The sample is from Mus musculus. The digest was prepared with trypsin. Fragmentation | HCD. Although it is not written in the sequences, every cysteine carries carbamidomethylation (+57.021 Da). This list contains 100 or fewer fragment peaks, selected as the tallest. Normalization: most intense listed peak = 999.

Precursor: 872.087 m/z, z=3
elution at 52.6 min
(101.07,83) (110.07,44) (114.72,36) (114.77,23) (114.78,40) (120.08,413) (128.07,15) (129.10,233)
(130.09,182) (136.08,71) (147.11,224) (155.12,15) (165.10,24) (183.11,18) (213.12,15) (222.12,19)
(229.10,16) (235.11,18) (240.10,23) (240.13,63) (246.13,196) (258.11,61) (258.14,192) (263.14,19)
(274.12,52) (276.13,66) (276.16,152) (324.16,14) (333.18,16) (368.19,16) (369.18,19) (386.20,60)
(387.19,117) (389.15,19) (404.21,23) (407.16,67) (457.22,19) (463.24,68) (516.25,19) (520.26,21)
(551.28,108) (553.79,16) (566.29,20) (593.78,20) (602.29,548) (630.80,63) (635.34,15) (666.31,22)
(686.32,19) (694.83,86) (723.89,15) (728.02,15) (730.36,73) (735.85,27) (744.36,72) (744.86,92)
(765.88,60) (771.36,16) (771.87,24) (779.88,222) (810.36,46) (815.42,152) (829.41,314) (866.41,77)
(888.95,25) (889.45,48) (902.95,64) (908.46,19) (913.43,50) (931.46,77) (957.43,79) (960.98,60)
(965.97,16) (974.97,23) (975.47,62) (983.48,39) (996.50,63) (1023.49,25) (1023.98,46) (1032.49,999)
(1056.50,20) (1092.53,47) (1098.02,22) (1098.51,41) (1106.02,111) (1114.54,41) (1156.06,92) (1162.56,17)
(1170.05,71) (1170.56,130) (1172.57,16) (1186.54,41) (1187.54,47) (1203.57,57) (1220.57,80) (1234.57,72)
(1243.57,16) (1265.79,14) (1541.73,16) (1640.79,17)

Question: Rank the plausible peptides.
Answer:
1) CLPRQNRYDGQVAVFGSDFQEK | confident, 99%

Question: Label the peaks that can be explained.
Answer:
m/z 147.11: y1
m/z 276.16: y2
m/z 404.21: y3
m/z 551.28: y4
m/z 666.31: y5
m/z 810.36: y7
m/z 957.43: y8
m/z 1056.50: y9
m/z 274.12: b2
m/z 463.24: b7++
m/z 1203.57: b9
m/z 602.29: b9++
m/z 630.80: b10++
m/z 694.83: b11++
m/z 744.36: b12++
m/z 779.88: b13++
m/z 829.41: b14++
m/z 902.95: b15++
m/z 931.46: b16++
m/z 974.97: b17++
m/z 1032.49: b18++
m/z 1106.02: b19++
m/z 1170.05: b20++
m/z 1234.57: b21++
m/z 129.10: y1-H2O
m/z 130.09: y1-NH3
m/z 258.14: y2-H2O
m/z 386.20: y3-H2O
m/z 387.19: y3-NH3
m/z 1162.56: y20-NH3++
m/z 908.46: b7-NH3
m/z 1186.54: b9-NH3
m/z 593.78: b9-NH3++
m/z 1243.57: b10-NH3
m/z 686.32: b11-NH3++
m/z 735.85: b12-NH3++
m/z 1541.73: b13-NH3
m/z 771.36: b13-NH3++
m/z 1640.79: b14-NH3
m/z 965.97: b17-H2O++
m/z 1023.49: b18-H2O++
m/z 1023.98: b18-NH3++
m/z 246.13: a2
m/z 866.41: p-NH3+++
m/z 240.10: internal QE-H2O
m/z 258.11: internal QE
m/z 276.13: internal FQ
m/z 407.16: internal FGSD
m/z 101.07: immonium Q
m/z 120.08: immonium F
m/z 136.08: immonium Y
m/z 744.86: b12++ M+1
m/z 771.87: b13-NH3++ M+1
m/z 1170.56: b20++ M+1
m/z 1187.54: b9-NH3 M+1

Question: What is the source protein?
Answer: Ubiquitin-like modifier-activating enzyme 1 (Uba1, Q02053), residues 444 to 465.

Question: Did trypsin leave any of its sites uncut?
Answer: 2 skipped, after R4 and R7.

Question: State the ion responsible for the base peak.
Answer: Peak m/z 1032.49 -> b18++: the first 18 residues (CLPRQNRYDGQVAVFGSD), charge 2+.

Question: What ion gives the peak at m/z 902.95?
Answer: Identity of m/z 902.95: b15++ - the first 15 residues (CLPRQNRYDGQVAVF), charge 2+.